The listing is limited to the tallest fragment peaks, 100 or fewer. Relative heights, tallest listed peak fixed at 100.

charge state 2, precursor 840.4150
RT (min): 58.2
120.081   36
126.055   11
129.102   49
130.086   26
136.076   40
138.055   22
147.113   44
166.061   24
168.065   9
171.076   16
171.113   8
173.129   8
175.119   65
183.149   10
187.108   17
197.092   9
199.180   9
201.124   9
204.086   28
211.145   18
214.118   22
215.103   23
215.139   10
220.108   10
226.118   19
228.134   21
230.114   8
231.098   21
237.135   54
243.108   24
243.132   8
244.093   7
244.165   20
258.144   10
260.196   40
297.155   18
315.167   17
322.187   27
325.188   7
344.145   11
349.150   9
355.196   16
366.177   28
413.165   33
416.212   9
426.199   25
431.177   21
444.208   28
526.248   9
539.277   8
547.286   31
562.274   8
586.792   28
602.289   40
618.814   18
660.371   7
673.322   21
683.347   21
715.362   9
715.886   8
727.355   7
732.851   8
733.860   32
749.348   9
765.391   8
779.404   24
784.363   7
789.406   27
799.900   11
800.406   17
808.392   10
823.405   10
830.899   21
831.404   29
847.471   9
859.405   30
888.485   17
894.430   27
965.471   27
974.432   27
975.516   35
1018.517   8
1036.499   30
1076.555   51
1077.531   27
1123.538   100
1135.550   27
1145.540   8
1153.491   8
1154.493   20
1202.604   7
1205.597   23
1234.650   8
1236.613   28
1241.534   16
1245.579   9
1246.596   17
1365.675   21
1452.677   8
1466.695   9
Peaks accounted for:
y1+ +R 175.119
y2+ +F 322.187
y6+ 779.404
y7+ +D 894.430
y8+ +A 965.471
y9+ +A 1036.499
y10+ +S 1123.538
y10++ 562.274
y11+ +I 1236.613
y11++ 618.814
y12+ +E 1365.675
y13++ +T 733.860
b3+ +GGV 214.118
b4+ +T 315.167
b5+ +E 444.208
b8+ +ISA 715.362
b4-H2O+ 297.155
b5-H2O+ 426.199
b6-H2O+ 539.277
a5+ 416.212
precursor-H2O++ 831.404
internal SAA 230.114
internal GVT 258.144
Imm-F 120.081
Ranked matches:
- GGVTEISAADKAEEFR, 99%
Elemental formula: C71H114N20O27
Matched intensity: 31%
Cleavages seen: 10 of 15
Source protein: Xaa-Pro aminopeptidase 1 (XPNPEP1, Q9NQW7)
Apparently also in the isolation window: FSNQETSVEIGESVR (2+, m/z 841.41): b3+ 349.150, y5+ 547.286, y6+ 660.371, y7+ 789.406, y9+ 975.516, y10+ 1076.555, y11+ 1205.597

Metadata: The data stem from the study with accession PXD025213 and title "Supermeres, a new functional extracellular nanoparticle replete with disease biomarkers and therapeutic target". Sample: Homo sapiens. Proteins were proteolysed with trypsin. Fragmentation was carried out by HCD, with Q Exactive Plus as the instrument.